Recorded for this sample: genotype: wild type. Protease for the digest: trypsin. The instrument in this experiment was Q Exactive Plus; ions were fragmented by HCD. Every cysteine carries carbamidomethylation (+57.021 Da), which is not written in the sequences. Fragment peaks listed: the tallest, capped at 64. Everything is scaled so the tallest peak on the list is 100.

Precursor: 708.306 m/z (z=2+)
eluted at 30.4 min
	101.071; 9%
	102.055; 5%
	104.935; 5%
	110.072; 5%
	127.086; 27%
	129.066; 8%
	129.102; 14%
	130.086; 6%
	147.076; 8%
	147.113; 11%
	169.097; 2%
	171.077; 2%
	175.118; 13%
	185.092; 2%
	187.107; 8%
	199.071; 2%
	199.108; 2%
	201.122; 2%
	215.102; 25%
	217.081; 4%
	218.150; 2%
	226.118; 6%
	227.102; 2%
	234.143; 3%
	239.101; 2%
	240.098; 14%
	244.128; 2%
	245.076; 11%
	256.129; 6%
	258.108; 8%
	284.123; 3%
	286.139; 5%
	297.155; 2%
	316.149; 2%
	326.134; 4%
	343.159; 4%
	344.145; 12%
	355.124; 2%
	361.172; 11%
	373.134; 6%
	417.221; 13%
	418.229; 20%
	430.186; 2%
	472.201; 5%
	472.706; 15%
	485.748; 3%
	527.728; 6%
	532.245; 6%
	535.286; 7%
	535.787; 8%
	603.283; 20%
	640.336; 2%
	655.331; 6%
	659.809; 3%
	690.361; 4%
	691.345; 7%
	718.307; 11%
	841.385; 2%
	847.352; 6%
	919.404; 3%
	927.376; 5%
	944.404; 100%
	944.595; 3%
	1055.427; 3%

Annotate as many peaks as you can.
175.118 y1, 417.221 y3, 532.245 y4, 603.283 y5, 718.307 y6, 847.352 y7, 944.404 y8, 472.706 y8++, 215.102 b2, 344.145 b3, 472.201 b4, 927.376 y8-NH3, 1055.427 y9-NH3, 527.728 y9-H2O++, 326.134 b3-H2O, 187.107 a2, 316.149 a3, 199.108 internal PE-CO, 217.081 internal DE-CO, 226.118 internal QP, 227.102 internal PE, 240.098 internal EQ-H2O, 245.076 internal DE, 258.108 internal EQ, 355.124 internal DEQ-H2O, 373.134 internal DEQ, 101.071 imm Q, 102.055 imm E

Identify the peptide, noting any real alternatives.
* VDEQPEDADNQR 99%

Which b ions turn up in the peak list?
b2, b3 and b4.

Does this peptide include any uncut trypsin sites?
No, none.